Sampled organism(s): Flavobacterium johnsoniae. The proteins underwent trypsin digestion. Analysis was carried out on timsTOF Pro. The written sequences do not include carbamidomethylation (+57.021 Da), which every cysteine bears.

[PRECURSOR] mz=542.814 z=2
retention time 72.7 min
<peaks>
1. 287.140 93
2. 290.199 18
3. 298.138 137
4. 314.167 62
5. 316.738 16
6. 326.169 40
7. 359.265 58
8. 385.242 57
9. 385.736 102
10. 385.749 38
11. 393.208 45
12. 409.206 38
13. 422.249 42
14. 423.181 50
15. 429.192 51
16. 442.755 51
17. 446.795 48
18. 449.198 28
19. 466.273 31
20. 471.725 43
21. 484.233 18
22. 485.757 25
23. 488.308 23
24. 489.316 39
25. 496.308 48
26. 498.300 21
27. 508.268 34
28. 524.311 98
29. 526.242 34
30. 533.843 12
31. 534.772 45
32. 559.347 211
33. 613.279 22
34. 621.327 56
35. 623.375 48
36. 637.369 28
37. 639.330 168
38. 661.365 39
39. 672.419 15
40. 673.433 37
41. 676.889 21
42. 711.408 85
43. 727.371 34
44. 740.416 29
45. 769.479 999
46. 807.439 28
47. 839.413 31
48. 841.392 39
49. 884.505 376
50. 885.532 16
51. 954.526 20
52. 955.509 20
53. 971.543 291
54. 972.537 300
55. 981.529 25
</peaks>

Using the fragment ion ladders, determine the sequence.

For the precursor at m/z 542.814 in charge state 2+, the neutral mass is 1083.613 Da.

y series read C-terminus first; origin at water plus a proton (19.018):
y? 359.265: +340.247 = a gap, left open
y? 488.308: +129.043 = E
y? 559.347: +71.039 = A
y? 672.419: +113.072 = L/I
y? 769.479: +97.060 = P
y? 884.505: +115.026 = D
y? 971.543: +87.038 = S
Taking the last y ion from MH+ leaves 113.08 = L/I

From these steps alone: LSDPLAE(340.247 Da). Mass does not tell L from I, so L stands for either.

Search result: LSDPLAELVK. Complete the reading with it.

- LVK: calculated 340.247, observed 340.247
Total: 1083.618 Da calculated, 1083.613 Da from the precursor.

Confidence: 99%
Annotated peaks:
359.265  y3
488.308  y4
559.347  y5
672.419  y6
769.479  y7
385.242  y7++
884.505  y8
442.755  y8++
971.543  y9
954.526  y9-NH3
298.138  b3-H2O
508.268  b5-H2O
314.167  int(LAE)
326.169  int(DPL)
623.375  int(PLAELV)